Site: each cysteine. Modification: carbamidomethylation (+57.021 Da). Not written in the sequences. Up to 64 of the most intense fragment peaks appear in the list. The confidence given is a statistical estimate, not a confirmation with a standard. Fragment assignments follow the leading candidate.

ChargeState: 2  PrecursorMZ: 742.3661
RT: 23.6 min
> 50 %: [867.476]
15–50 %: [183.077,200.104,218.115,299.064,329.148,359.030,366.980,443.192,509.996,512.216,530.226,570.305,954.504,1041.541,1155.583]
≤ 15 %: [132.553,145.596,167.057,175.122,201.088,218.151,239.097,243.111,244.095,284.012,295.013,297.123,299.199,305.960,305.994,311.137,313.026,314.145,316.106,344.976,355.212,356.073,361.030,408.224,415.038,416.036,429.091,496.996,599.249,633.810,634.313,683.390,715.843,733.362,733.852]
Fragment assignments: y2 at 218.15, y3 at 355.21, y5 at 570.31, y6 at 683.39, y8 at 867.48, y9 at 954.50, y10 at 1041.54, y11 at 1155.58, b2 at 201.09, b3 at 329.15, b4 at 443.19, b5 at 530.23, y12-NH3++ at 633.81, b2-H2O at 183.08, b3-H2O at 311.14, b5-H2O at 512.22, b6-H2O at 599.25, precursor-H2O++ at 733.36, precursor-NH3++ at 733.85, int. AQ at 200.10, int. QN at 243.11, y12-NH3++ M+1 at 634.31
Match: [Acetyl]-SAQNSSPSLSQHAK
Conf.: 99%
Lower-ranked matches: none
PTMs: acetylation on the N-terminus
Theoretical neutral mass: 1482.7063 Da
Mass error: +7.7 ppm
Cleavages seen: 9 of 13
Taxon: Homo sapiens
Observed mass: 1482.718 Da
Order not shown by the fragments: S1-A2, P7-S8, S10-Q11, A13-K14

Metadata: The sample under study is from Homo sapiens. Ions fragmented via HCD.